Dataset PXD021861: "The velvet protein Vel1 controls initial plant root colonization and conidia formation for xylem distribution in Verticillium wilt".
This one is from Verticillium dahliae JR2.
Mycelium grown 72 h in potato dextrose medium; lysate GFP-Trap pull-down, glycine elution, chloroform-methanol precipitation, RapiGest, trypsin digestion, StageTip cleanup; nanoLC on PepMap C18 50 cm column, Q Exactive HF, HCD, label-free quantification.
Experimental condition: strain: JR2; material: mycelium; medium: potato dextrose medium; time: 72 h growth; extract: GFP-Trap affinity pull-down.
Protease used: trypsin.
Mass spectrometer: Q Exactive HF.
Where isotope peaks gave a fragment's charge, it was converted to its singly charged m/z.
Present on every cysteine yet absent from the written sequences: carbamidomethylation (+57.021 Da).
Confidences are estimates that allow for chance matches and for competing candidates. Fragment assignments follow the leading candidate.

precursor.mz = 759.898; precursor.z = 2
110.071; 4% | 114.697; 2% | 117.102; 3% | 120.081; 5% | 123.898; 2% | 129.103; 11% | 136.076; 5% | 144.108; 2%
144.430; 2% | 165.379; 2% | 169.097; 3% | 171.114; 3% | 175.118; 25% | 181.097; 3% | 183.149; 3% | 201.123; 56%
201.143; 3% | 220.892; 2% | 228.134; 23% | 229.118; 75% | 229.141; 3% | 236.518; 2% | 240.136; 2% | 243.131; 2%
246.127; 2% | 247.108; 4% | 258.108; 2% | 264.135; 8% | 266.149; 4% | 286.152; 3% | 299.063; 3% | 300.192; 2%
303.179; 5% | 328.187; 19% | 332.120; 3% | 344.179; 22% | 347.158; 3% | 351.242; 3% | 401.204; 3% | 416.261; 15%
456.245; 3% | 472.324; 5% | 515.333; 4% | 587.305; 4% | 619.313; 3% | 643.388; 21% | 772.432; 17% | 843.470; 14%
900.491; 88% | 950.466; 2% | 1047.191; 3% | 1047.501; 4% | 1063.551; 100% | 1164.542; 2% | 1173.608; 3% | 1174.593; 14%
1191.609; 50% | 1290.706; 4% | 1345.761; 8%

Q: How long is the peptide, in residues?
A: Number of residues: 13.

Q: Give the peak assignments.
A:
ion	m/z
imm. Y	136.076
y1+	175.118
a2+	201.123
int. VQ	228.134
b2+	229.118
int. EQ	258.108
y2-NH3+	286.152
a3+	300.192
y2+	303.179
b3+	328.187
y3+	416.261
b4+	456.245
y4+	515.333
y10-H2O++	587.305
b5+	619.313
y5+	643.388
y6+	772.432
y7+	843.470
y8+	900.491
y9+	1063.551
y10-H2O+	1173.608
y10-NH3+	1174.593
y10+	1191.609

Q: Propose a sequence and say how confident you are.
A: DLVQYGAEQVLQR - almost certain, 99%